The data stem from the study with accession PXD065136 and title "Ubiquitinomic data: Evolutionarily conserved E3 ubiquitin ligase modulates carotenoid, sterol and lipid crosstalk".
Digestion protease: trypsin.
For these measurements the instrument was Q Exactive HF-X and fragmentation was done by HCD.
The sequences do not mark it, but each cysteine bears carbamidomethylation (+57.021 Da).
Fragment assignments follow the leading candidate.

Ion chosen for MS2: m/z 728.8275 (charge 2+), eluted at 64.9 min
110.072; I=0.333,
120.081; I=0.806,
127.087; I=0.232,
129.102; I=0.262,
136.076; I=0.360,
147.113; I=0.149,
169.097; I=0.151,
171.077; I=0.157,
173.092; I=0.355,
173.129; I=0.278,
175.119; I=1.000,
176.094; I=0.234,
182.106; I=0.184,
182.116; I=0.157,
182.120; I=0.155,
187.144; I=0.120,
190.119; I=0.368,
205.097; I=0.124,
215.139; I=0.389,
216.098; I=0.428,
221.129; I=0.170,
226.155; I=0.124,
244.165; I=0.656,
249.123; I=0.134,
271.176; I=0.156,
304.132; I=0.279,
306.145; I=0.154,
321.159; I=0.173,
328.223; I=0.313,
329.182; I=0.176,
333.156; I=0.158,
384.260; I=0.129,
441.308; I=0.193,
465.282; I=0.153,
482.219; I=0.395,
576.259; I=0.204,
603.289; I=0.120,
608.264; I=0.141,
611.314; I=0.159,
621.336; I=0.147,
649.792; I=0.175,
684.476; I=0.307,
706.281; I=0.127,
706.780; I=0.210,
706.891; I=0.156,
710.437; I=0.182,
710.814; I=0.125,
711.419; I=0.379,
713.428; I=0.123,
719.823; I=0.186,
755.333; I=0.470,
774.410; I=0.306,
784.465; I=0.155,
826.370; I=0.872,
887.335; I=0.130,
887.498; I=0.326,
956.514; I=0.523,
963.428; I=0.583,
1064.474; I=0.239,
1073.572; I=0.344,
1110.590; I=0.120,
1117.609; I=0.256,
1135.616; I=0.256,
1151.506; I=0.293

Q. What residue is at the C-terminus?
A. Arginine [R].

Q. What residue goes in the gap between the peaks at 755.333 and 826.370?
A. Observed difference: 71.037. Matching residue: alanine (A). Residue mass: 71.037.

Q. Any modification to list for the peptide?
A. Nope.

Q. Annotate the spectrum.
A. y1 +R = 175.12 | y5 = 608.26 | y6 +F = 755.33 | y7 +A = 826.37 | y9 +TH = 1064.47 | y11^2 +FS = 649.79 | b3 +TGF = 306.15 | b9 = 963.43 | b9^2 = 482.22 | parent-18^2 = 719.82 | int(AFN) = 333.16 | imm. H = 110.07 | imm. F = 120.08

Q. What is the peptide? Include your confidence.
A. TGFSTHAFNMGMR
Estimated confidence: 99%

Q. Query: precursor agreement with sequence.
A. The calculated value is m/z 728.8266, and the resulting error is +1.2 ppm.

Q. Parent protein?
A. Immunoglobulin-like fold (A0A0F7SU24), residues 532 to 544.